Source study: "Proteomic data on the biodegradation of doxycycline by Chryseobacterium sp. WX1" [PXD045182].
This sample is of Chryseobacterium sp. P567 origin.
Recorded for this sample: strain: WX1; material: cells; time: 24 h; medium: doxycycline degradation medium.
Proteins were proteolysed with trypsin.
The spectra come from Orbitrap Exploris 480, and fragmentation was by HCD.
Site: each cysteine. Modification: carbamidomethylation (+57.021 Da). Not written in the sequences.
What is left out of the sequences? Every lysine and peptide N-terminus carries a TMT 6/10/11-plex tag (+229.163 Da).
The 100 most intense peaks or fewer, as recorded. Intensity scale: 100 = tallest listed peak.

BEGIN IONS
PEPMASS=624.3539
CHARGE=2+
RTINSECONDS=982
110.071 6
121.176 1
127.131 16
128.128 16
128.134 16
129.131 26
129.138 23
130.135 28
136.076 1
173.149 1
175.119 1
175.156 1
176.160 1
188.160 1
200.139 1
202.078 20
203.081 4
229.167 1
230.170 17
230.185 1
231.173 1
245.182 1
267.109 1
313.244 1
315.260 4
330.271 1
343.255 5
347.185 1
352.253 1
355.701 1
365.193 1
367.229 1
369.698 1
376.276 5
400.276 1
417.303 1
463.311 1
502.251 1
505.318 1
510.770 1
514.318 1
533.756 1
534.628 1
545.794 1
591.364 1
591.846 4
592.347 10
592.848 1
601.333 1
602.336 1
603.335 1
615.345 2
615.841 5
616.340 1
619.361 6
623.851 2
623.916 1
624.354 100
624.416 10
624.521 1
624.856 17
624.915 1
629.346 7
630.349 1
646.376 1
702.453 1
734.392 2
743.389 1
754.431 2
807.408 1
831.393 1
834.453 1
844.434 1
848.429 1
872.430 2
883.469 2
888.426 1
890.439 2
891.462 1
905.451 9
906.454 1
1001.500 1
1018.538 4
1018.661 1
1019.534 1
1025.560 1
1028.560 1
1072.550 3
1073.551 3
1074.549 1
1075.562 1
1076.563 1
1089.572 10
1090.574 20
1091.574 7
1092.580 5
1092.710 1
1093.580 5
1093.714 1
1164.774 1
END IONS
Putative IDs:
#1 IGNDNEK	secure
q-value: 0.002 | Precursor neutral mass: 1246.693 Da | Cleavage: one end was not made by the enzyme | Residues the ladder does not order: none
Annotated peaks: 376.276 is y1+, 505.318 is y2+, 619.361 is y3+, 734.392 is y4+, 848.429 is y5+, 905.451 is y6+, 343.255 is b1+, 400.276 is b2+, 514.318 is b3+, 629.346 is b4+, 743.389 is b5+, 872.430 is b6+, 888.426 is y6-NH3+, 315.260 is a1+, 844.434 is a6+, 615.345 is p-H2O++, 615.841 is p-NH3++, 624.354 is p++, 230.170 is whole tag, 127.131 is reporter, 128.128 is reporter, 128.134 is reporter, 129.131 is reporter, 129.138 is reporter, 130.135 is reporter, 231.173 is whole tag 13C, 616.340 is p-NH3++ 13C, 624.856 is p++ 13C, 630.349 is b4+ 13C, 906.454 is y6+ 13C